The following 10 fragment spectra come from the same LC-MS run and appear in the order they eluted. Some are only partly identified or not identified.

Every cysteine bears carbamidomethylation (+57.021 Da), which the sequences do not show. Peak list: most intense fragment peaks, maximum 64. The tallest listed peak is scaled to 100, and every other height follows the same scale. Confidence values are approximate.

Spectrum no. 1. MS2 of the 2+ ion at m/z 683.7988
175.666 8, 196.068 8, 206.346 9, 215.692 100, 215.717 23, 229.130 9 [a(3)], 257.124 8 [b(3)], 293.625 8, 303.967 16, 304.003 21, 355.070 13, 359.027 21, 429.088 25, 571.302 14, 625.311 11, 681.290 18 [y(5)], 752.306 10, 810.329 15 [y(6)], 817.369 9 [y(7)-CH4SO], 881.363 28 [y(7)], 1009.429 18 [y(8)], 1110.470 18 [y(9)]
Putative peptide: GAQTQAEEEM[Oxidation]TR
Estimated confidence: fairly confident, 90%
Neutral mass: 1365.583 Da

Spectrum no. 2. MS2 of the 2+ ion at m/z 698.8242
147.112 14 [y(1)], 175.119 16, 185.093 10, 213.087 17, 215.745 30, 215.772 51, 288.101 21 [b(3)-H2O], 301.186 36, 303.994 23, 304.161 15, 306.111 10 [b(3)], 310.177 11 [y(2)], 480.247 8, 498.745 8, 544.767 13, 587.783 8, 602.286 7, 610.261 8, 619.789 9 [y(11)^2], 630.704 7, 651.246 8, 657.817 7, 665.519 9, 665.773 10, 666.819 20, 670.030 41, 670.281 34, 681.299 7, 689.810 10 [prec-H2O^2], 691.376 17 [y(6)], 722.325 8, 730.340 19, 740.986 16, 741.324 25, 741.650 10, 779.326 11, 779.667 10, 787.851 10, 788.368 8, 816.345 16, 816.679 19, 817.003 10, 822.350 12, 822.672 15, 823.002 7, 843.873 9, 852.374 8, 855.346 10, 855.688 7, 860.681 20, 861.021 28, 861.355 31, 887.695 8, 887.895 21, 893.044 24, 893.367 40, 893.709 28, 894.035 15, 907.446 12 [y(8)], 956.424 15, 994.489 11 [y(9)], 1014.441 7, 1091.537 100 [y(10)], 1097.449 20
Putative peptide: GTM[Oxidation]PSSEGPQVYK
Estimated confidence: confident, 99%
Neutral mass: 1395.634 Da

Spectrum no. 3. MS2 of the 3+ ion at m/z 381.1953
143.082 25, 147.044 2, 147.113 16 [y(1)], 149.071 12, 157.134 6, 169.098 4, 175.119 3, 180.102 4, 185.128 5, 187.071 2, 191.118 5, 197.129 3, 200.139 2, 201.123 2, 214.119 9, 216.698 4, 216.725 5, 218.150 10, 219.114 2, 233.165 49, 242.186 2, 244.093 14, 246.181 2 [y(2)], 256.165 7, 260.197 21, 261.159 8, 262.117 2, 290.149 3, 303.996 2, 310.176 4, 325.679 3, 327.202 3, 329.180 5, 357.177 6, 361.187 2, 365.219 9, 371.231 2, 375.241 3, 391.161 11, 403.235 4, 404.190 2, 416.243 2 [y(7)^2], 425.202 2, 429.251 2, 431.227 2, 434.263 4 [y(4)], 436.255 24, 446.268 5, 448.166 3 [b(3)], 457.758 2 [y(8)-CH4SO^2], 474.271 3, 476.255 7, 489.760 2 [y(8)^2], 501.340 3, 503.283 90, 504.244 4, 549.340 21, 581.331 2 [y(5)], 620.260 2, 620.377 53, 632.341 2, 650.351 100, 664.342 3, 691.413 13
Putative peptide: YM[Oxidation]HLFSTVK
Estimated confidence: fairly confident, 90%
Neutral mass: 1140.564 Da

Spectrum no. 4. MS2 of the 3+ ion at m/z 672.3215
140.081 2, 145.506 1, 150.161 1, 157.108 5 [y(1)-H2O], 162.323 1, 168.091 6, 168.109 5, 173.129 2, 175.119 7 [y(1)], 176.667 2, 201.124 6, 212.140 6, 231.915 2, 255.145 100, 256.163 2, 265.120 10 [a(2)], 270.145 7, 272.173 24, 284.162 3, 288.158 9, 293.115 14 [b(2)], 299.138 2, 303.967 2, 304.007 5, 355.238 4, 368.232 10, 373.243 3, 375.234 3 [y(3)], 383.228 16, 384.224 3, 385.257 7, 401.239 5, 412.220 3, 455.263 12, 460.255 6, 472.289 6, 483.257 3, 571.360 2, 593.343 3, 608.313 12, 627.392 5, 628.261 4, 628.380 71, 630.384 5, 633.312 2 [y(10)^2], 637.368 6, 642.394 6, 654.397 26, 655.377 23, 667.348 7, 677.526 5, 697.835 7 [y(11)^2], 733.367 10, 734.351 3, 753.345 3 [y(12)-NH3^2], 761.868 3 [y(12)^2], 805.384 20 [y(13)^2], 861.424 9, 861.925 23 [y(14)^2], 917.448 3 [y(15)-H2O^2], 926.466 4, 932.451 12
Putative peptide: YEISQEAYEQRQDSIR
Estimated confidence: fairly confident, 90%
Neutral mass: 2013.943 Da

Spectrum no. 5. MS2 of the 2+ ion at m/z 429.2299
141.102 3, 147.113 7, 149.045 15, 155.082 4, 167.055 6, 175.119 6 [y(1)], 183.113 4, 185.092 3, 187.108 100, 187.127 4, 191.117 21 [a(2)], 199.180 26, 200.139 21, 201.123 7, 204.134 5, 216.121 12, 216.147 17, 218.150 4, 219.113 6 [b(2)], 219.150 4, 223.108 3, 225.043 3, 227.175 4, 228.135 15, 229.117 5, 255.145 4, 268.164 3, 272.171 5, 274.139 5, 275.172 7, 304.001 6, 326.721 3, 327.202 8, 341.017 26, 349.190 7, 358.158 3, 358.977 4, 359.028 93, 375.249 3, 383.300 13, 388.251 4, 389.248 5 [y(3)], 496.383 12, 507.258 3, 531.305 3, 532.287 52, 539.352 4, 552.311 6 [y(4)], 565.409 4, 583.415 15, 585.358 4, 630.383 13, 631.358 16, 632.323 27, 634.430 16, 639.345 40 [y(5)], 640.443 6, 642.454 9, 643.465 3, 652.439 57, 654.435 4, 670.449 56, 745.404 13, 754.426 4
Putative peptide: AFSYLTR
Estimated confidence: fairly confident, 90%
Neutral mass: 856.445 Da

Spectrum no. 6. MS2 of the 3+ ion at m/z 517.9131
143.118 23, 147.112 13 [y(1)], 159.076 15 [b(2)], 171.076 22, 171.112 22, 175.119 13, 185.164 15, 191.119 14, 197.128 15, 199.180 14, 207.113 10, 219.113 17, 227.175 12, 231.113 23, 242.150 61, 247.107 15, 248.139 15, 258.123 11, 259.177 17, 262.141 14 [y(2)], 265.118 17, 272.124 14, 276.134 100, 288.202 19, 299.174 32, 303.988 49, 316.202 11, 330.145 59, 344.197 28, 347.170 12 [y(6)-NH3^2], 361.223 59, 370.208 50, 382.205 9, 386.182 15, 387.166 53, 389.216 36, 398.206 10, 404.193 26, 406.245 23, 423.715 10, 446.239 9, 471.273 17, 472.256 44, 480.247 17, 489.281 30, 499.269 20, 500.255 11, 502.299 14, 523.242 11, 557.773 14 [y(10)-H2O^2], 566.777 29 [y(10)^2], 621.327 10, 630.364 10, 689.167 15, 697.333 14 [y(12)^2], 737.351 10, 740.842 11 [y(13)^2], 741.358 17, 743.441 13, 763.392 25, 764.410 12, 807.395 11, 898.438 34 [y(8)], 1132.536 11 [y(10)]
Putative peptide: ASFNPHGMSTFIDK
Estimated confidence: fairly confident, 90%
Neutral mass: 1550.717 Da

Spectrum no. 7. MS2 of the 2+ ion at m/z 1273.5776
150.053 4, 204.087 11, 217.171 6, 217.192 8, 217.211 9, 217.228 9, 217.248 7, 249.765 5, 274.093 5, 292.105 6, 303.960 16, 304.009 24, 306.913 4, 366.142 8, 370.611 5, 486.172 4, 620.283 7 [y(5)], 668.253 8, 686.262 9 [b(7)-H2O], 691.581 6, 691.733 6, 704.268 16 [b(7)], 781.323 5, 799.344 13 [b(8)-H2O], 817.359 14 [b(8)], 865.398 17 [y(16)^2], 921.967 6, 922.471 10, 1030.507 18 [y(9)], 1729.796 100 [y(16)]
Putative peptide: EATDDTALPGPTSEMPELASEEQK
Estimated confidence: tentative, 60%
Neutral mass: 2545.141 Da

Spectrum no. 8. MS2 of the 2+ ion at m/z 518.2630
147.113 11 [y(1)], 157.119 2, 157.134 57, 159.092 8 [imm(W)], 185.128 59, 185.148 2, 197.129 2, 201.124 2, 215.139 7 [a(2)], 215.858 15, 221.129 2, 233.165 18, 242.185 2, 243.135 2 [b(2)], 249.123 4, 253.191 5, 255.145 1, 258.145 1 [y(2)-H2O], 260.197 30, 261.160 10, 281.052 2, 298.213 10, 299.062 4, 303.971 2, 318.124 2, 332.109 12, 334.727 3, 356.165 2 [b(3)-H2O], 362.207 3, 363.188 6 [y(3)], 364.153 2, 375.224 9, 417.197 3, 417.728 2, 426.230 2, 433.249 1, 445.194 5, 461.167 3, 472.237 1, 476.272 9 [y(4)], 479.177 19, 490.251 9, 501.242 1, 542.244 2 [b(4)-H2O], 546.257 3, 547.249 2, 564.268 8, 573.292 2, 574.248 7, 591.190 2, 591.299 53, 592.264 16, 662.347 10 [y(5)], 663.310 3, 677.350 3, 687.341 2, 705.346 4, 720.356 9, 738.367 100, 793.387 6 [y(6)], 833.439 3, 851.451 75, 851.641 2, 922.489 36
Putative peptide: ELMWLSEK
Estimated confidence: fairly confident, 90%
Neutral mass: 1034.511 Da
Probable co-eluting peptide: LAIFTDDIK (2+, m/z 518.29): b(2) 185.128, y(2) 260.197, b(3) 298.213, y(3) 375.224, y(4) 490.251, y(5) 591.299, y(6) 738.367, y(7) 851.451, y(8) 922.489

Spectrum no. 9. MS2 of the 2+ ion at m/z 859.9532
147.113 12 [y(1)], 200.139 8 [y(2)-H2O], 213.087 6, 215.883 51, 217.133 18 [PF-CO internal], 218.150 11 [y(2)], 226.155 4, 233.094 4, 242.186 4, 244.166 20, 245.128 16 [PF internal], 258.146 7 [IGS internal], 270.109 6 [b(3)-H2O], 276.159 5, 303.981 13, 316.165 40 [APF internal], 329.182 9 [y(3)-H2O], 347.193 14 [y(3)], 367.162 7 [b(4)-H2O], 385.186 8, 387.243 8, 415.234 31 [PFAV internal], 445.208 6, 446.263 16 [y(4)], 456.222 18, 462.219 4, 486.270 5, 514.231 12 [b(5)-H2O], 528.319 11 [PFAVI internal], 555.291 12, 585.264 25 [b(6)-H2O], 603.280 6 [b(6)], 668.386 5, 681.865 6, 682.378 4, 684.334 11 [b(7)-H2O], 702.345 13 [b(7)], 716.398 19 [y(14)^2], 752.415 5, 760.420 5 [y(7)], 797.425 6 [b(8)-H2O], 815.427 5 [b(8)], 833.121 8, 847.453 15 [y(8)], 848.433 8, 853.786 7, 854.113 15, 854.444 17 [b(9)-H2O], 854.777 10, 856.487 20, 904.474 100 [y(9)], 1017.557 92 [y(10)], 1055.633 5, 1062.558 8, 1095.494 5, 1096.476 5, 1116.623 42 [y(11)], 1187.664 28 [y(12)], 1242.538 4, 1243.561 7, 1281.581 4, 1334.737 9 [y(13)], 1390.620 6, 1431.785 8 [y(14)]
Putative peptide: ESAPFAVIGSNTVVEAK
Estimated confidence: confident, 99%
Neutral mass: 1717.892 Da

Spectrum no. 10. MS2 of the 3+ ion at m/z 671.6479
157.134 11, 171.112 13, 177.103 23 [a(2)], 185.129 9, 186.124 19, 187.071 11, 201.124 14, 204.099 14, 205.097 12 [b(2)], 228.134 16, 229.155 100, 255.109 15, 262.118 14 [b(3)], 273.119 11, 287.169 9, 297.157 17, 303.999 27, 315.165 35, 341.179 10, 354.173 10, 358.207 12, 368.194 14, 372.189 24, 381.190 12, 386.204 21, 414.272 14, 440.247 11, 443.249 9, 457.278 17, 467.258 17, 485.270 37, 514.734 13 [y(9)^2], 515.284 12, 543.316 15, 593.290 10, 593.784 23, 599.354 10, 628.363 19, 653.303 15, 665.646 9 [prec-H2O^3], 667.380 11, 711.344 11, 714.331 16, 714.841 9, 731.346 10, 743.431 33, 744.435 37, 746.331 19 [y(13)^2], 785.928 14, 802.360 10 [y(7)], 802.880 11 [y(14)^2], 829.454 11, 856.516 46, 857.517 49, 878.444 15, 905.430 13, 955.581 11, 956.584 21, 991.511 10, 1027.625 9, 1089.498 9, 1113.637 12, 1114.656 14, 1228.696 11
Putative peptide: GFGFITFTNPEHASNAM[Oxidation]R
Estimated confidence: fairly confident, 90%
Neutral mass: 2011.922 Da
Probable co-eluting peptide: LGGSAVISLEGKPL (2+, m/z 670.89): b(2) 171.112, b(3) 228.134, y(2) 229.155, b(4) 315.165, b(5) 386.204, y(4) 414.272, b(6) 485.270, y(5) 543.316, y(7) 743.431, y(8) 856.516, y(9) 955.581

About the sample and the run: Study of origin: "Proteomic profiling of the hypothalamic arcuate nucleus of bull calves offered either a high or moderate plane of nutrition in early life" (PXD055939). The sample under study is from Bos taurus. Sample conditions: material: hypothalamic arcuate nucleus. Enzymatic digestion was performed using trypsin. Run on Q Exactive HF, fragmented with HCD.